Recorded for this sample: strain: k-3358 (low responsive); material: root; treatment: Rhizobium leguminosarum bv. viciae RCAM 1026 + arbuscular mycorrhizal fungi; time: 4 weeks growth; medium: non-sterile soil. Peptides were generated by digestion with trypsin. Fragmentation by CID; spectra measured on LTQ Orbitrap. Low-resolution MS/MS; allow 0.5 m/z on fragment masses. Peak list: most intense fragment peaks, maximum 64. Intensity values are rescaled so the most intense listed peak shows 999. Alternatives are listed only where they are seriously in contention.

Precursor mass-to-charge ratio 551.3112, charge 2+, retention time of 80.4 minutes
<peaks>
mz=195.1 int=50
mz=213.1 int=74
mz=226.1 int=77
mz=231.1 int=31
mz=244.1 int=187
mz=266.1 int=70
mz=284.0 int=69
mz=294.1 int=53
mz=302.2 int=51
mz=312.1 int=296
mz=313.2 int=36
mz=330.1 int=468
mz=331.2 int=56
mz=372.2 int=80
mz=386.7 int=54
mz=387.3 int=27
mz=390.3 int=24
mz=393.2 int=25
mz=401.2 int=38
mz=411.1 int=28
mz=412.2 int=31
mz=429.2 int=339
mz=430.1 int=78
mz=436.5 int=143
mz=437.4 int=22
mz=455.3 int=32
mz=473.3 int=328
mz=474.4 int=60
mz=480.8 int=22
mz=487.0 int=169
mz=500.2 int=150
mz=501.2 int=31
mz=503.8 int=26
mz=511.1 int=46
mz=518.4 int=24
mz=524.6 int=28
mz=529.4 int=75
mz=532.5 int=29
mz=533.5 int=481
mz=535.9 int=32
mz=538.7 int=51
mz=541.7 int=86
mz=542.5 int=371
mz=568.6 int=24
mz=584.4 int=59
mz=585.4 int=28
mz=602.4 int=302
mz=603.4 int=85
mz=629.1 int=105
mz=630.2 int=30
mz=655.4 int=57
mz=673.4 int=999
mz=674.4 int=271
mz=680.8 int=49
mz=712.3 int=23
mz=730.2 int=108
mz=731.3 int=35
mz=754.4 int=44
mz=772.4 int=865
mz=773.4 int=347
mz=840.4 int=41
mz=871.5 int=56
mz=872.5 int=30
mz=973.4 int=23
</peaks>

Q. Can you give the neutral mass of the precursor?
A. 1100.608 Da; that is (m/z − 1.00728) times 2.

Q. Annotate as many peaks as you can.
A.
244.1 → y2
372.2 → y3
473.3 → y4
602.4 → y5
673.4 → y6
772.4 → y7
386.7 → y7^2
871.5 → y8
436.5 → y8^2
487.0 → y9^2
231.1 → b2
330.1 → b3
429.2 → b4
500.2 → b5
629.1 → b6
730.2 → b7
226.1 → y2-H2O
455.3 → y4-H2O
584.4 → y5-H2O
655.4 → y6-H2O
754.4 → y7-H2O
213.1 → b2-H2O
312.1 → b3-H2O
411.1 → b4-H2O
712.3 → b7-H2O
840.4 → b8-H2O
302.2 → a3
401.2 → a4
542.5 → parent-H2O^2
430.1 → b4 iso1
474.4 → y4 iso1
501.2 → b5 iso1
585.4 → y5-H2O iso1
603.4 → y5 iso1
630.2 → b6 iso1
674.4 → y6 iso1
731.3 → b7 iso1
773.4 → y7 iso1
872.5 → y8 iso1

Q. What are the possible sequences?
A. [+42.0106]-STVVAETKPK, probability 99%

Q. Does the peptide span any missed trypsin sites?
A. No site was missed.